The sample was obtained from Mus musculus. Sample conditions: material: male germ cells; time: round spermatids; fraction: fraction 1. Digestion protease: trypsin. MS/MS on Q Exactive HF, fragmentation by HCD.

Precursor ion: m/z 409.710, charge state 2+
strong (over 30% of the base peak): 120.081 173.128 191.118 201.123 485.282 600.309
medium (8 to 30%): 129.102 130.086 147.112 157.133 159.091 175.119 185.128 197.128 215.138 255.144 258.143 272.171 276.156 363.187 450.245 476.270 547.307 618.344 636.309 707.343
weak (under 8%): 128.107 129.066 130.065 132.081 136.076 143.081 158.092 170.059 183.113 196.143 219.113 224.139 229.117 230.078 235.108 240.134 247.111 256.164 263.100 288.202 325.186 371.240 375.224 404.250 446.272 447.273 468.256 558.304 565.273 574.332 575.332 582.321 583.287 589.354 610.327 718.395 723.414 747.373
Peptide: AFDNVPR 99%
Formula: C36H55N11O11
From protein: Cell growth-regulating nucleolar protein (Lyar, Q08288)
Organism: Mus musculus
Precursor neutral mass: 817.405 Da
Termini: one end was not made by the enzyme
Order not shown by the fragments: none
Ion assignments: imm. F = 120.081, y5 = 600.309, a2 = 191.118, y4 = 485.282, y1 = 175.119, y2-NH3 = 255.144, y2 = 272.171, b2 = 219.113, y1-NH3 = 158.092, y3 = 371.240, y6 = 747.373, y5-NH3 = 583.287, y4-NH3 = 468.256